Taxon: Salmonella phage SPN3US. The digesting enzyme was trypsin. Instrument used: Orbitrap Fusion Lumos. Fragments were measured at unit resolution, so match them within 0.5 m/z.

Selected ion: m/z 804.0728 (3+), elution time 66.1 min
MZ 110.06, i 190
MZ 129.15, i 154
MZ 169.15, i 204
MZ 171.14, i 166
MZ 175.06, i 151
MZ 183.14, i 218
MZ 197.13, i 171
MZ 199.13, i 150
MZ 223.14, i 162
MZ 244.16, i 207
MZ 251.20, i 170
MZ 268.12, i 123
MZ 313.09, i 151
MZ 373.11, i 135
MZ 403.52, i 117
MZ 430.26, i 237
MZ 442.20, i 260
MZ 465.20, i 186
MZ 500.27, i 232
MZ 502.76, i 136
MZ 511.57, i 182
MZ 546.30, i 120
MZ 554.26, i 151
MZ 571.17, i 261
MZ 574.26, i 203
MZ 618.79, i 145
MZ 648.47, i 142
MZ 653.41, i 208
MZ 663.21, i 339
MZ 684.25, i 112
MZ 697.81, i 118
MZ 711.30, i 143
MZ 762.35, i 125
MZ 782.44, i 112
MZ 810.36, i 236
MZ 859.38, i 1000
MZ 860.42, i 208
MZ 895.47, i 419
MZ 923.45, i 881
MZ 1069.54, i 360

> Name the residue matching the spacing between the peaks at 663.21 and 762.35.
Observed 99.14, residue mass 99.07, matched to valine (V).

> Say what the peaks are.
175.06 y1 +R | 500.27 y4 +PVE | 663.21 y5 +Y | 762.35 y6 +V | 859.38 y7 +P | 430.26 y7++ | 1069.54 y9 +PL | 251.20 b2 +HI | 574.26 b4 +WH | 618.79 b10-H2O++ | 223.14 a2 | 546.30 a4 | 110.06 imm. H | 860.42 y7 isotope

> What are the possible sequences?
HIWHPYTSMTSPLPVYPVER
Estimated confidence: almost certain, 99%

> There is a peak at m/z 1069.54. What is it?
m/z 1069.54 represents y9, namely the last 9 residues (PLPVYPVER), charge 1+.